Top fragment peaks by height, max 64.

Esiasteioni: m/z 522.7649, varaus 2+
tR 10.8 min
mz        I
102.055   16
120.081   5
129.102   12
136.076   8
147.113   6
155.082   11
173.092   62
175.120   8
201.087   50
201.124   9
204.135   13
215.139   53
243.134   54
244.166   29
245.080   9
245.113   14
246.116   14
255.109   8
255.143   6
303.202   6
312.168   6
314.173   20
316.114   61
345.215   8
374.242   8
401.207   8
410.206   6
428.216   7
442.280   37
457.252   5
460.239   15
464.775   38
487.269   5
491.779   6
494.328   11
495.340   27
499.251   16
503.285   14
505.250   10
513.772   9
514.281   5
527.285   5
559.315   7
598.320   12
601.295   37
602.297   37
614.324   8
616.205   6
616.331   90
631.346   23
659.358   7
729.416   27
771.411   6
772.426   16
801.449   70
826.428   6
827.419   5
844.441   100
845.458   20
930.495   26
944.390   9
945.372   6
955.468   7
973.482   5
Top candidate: AEDLGVDTPK
Confidence: secure
Modified residues: none; Theoretical neutral mass: 1043.5135 Da; Error: +1.7 ppm; Share of listed intensity explained: 42%; Cleavages seen: 9 of 9; Measured neutral mass: 1043.515 Da; Termini: one end was not made by the enzyme; Order not fixed by the main ion series: none
Annotated peaks:
m/z 844.441: y8
m/z 616.331: y6
m/z 173.092: a2
m/z 316.114: b3
m/z 201.087: b2
m/z 244.166: y2
m/z 729.416: y7
m/z 102.055: imm. E
m/z 460.239: y4
m/z 129.102: y1-H2O
m/z 598.320: y6-H2O
m/z 345.215: y3
m/z 955.468: y9-H2O
m/z 559.315: y5
m/z 826.428: y8-H2O
m/z 147.113: y1
m/z 973.482: y9
m/z 827.419: y8-NH3

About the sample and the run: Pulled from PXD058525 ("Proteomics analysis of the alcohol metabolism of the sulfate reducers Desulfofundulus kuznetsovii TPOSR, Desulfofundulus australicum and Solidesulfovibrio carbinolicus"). Sample details: organism: Desulfofundulus kuznetsovii; strain: TPOSR; material: cells; genotype: wild type; treatment: electron donor: lactate (control); dose: 20 mM; time: mid-exponential phase; setting: 55 °C. Digested with trypsin. Spectra from Orbitrap Exploris 480, fragmentation method HCD.